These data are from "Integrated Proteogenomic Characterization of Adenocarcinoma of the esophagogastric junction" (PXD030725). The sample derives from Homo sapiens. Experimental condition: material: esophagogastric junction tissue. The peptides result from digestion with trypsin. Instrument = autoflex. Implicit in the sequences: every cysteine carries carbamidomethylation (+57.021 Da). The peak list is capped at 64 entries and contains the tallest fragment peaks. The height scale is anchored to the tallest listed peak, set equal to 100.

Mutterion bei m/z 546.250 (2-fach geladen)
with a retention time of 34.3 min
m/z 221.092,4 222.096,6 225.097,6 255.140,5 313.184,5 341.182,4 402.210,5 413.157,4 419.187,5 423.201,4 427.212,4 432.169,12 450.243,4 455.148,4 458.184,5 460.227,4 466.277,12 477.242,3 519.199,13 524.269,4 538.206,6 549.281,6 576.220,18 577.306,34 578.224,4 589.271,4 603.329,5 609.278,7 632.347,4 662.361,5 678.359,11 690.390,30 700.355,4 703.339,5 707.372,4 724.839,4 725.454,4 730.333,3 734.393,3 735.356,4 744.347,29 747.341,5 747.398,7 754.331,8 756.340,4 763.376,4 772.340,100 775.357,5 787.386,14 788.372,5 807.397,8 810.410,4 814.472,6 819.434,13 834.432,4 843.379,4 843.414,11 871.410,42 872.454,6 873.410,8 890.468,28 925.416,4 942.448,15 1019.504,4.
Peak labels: 221.092 -> y2, 341.182 -> internal-SGPV, 413.157 -> internal-MHSG, 432.169 -> b3, 519.199 -> b4, 576.220 -> b5, 744.347 -> a7, 754.331 -> b7-H2O, 772.340 -> b7, 843.414 -> a8, 871.410 -> b8, 942.448 -> b9
Match: YMHSGPVVAM [firm]
Mods: none | Chemical formula: C48H74N12O13S2 | Intensity explained: 42% | Cleavage: one end was not made by the enzyme